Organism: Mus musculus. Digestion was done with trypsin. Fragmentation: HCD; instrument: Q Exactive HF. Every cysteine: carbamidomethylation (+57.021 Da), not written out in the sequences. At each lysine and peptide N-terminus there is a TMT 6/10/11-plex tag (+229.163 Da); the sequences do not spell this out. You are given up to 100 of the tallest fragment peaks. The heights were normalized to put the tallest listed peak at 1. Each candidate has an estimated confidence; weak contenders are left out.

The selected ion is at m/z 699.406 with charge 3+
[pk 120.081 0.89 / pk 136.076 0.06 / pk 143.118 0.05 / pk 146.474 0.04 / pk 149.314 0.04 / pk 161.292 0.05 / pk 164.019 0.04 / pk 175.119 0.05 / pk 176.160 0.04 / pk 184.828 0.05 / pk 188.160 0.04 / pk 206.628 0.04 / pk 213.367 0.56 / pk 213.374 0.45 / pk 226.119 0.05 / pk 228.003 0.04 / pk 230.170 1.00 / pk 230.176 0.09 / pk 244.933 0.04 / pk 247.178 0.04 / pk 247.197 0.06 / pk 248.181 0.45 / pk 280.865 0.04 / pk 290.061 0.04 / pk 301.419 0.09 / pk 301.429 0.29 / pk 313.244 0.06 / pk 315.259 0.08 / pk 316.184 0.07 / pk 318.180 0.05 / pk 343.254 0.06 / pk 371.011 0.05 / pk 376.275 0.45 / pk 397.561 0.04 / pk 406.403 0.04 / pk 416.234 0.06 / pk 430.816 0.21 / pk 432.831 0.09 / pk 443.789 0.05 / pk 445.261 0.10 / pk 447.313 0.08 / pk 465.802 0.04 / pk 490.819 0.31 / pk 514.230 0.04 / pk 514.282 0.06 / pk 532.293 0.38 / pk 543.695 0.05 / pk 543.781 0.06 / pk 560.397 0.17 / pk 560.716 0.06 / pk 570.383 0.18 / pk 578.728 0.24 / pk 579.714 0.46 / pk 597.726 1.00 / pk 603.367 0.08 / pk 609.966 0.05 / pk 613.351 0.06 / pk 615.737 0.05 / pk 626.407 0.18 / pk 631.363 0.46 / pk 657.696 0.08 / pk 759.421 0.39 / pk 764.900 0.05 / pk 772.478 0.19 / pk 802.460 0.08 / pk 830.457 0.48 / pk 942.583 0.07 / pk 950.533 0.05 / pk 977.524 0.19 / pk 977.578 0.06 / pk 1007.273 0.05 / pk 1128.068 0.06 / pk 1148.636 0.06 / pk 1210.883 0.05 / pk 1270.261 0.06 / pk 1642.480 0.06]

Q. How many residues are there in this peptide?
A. It contains 15 residues.

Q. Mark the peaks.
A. y1 at 376.275 | y2 at 447.313 | y3 at 560.397 | b2 at 445.261 | b3 at 532.293 | b4 at 631.363 | b5 at 759.421 | b6 at 830.457 | b7 at 977.524 | y5-CH4SO at 772.478 | y7-CH4SO at 942.583 | b3-H2O at 514.282 | b4-H2O at 613.351 | a4 at 603.367 | a6 at 802.460 | int FLG at 318.180 | imm(F) at 120.081 | tag ion at 230.170

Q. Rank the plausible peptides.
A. TNSVQAFLGLEM[+15.9949]LAK
Match confidence: fairly high, 90%
Not ruled out: none in contention

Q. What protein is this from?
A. Synaptojanin-1 (Synj1, Q8CHC4), residues 390 to 404.

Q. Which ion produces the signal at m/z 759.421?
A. m/z 759.421 is b5: the first 5 residues (TNSVQ), charge 1+.

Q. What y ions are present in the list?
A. y1, y2 and y3.

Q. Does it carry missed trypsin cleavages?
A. It has none.